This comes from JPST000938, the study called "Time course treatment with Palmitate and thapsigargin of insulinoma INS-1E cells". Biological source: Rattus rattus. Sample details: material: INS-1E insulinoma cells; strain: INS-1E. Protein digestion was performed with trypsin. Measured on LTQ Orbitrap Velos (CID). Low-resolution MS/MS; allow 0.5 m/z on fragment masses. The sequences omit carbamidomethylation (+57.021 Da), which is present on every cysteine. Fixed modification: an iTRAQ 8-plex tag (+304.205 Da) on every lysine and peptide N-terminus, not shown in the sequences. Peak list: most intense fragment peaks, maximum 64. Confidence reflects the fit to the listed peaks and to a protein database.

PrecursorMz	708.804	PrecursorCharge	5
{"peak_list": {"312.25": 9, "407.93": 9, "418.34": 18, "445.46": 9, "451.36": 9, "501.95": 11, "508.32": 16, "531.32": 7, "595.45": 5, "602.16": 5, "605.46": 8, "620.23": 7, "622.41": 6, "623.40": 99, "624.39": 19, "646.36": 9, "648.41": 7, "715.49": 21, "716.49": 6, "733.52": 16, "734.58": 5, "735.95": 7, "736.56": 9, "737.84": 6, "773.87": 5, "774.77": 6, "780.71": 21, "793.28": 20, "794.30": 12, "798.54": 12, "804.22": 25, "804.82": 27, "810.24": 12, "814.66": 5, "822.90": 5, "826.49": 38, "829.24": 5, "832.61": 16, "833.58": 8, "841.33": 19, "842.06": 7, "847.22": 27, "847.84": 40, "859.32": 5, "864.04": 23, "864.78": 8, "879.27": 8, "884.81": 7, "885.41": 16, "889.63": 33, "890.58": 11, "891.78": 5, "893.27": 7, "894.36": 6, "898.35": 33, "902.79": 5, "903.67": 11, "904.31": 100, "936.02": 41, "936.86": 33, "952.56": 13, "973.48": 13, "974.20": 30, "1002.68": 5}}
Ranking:
- ILDSVGIEADDERLNKVISELNGK 0.99
Modified residues: only the fixed ones | Calculated mass: 3538.9975 Da | Matched intensity: 26% | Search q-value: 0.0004
Explained peaks: 936.02 = b20+++; 826.49 = b17+++; 889.63 = b6; 715.49 = b4-H2O; 418.34 = b1; 733.52 = b4; 832.61 = b5; 508.32 = y2; 890.58 = b6 iso1; 451.36 = y1; 646.36 = b3; 833.58 = b5 iso1; 605.46 = y3-NH3; 531.32 = b2; 622.41 = y3; 716.49 = b4-H2O iso1; 734.58 = b4 iso1; 1002.68 = b7